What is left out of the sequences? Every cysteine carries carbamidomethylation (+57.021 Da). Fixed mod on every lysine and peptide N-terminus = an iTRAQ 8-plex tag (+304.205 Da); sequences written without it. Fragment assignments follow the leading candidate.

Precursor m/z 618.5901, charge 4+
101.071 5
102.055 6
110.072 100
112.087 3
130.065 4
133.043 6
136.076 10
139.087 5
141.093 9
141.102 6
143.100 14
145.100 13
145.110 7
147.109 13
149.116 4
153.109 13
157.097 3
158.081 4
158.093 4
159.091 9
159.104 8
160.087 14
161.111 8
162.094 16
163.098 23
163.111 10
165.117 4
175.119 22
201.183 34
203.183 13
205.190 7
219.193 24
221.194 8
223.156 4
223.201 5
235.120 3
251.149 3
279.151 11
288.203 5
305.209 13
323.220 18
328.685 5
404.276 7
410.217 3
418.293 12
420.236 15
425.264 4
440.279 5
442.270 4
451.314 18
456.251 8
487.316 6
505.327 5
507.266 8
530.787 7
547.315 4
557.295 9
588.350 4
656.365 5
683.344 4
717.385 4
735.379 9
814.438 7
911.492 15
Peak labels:
175.119 → y1 +R
588.350 → y5
717.385 → y6 +E
814.438 → y7 +P
911.492 → y8 +P
456.251 → y8++
420.236 → b1 +D
557.295 → b2 +H
279.151 → b2++
656.365 → b3 +V
328.685 → b3++
410.217 → b4++ +Y
530.787 → b6++ +LQ
158.093 → y1-NH3
442.270 → y4-H2O
101.071 → imm Q
102.055 → imm E
110.072 → imm H
112.087 → imm R-NH3
136.076 → imm Y
305.209 → whole tag
Possible peptides:
  DHVYLQLHHLPPEQLATR [almost certain]
PTMs: only the fixed ones | Chemical formula: C105[13C]7H175N32[15N]O30 | Calculated mass: 2470.3388 Da | Precursor mass error: -3.0 ppm | Explained intensity: 39% | Cleavages seen: 10 of 17 | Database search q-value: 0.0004 | Observed mass: 2470.331 Da | Residues whose order the peaks leave open: L5-Q6, L7-L10, Q14-T17

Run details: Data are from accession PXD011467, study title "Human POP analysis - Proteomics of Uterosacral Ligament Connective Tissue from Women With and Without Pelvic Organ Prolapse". The sample under study is from Homo sapiens. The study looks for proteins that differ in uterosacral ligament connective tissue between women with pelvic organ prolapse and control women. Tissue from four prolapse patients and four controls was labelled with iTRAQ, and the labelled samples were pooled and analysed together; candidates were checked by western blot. Tissue ground in liquid nitrogen, extracted in SDS/DTT/Tris buffer at 95 °C with sonication, tryptic digestion, iTRAQ labelling, LC-MS/MS on a Q Exactive. Conditions of this sample: material: uterosacral ligament connective tissue. Proteins were proteolysed with trypsin. Instrument = Q Exactive.